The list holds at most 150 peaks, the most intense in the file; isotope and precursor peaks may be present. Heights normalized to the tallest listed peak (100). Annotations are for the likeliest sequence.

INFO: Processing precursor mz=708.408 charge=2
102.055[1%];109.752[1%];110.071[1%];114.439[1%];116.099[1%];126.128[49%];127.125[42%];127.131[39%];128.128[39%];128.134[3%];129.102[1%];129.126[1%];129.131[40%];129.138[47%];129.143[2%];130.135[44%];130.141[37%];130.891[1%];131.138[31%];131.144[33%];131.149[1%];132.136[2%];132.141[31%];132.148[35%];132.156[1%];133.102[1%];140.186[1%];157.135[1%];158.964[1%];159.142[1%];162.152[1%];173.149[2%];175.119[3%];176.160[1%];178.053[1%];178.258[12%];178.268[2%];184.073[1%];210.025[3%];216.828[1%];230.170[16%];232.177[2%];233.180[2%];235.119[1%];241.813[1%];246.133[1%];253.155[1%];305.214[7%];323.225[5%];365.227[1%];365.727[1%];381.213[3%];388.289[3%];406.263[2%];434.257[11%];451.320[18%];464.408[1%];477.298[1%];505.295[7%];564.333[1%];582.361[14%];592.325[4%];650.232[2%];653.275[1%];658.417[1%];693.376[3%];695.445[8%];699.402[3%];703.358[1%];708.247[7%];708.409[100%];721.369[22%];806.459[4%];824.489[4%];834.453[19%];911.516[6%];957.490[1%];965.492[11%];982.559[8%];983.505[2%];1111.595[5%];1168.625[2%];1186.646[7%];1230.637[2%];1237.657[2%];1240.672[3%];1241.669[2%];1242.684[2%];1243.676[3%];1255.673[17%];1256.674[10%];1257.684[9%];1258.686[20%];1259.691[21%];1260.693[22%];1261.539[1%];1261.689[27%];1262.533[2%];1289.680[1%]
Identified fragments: 451.320 (y1 +K[TMTpro]), 582.361 (y2 +M), 695.445 (y3 +I), 824.489 (y4 +E), 911.516 (y5 +S), 982.559 (y6 +A), 434.257 (b1 +[TMTpro]-E), 505.295 (b2 +A), 592.325 (b3 +S), 721.369 (b4 +E), 834.453 (b5 +I), 965.492 (b6 +M), 703.358 (b4-H2O), 406.263 (a1), 477.298 (a2), 564.333 (a3), 693.376 (a4), 806.459 (a5), 699.402 (precursor-H2O++), 708.409 (precursor++), 102.055 (imm E), 305.214 (whole tag), 126.128 (reporter ion), 127.125 (reporter ion), 127.131 (reporter ion), 128.128 (reporter ion), 128.134 (reporter ion), 129.126 (reporter ion), 129.131 (reporter ion), 129.138 (reporter ion), 129.143 (reporter ion), 130.135 (reporter ion), 130.141 (reporter ion), 131.138 (reporter ion), 131.144 (reporter ion), 131.149 (reporter ion), 132.136 (reporter ion), 132.141 (reporter ion), 132.148 (reporter ion)
Sequence: [TMTpro]-EASEIMK[TMTpro]
Estimated confidence: 0.99
Modifications: a TMTpro tag on the N-terminus and a TMTpro tag on K7
Formula: C49[13C]14H108N10[15N]4O19S
Monoisotopic mass: 1414.7987 Da
Explained intensity: 75%
Bonds covered: 6 of 6
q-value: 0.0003
Source protein: MAP kinase-activated protein kinase 2 (Mapkapk2, P49138)
Protein positions: 148-154
Protein's organism: Mus musculus
Neutral mass: 1414.801 Da

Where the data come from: Sample species: Mus musculus. Recorded for this sample: material: heart. enzyme=trypsin. Data were collected with HCD fragmentation on Orbitrap Fusion Lumos.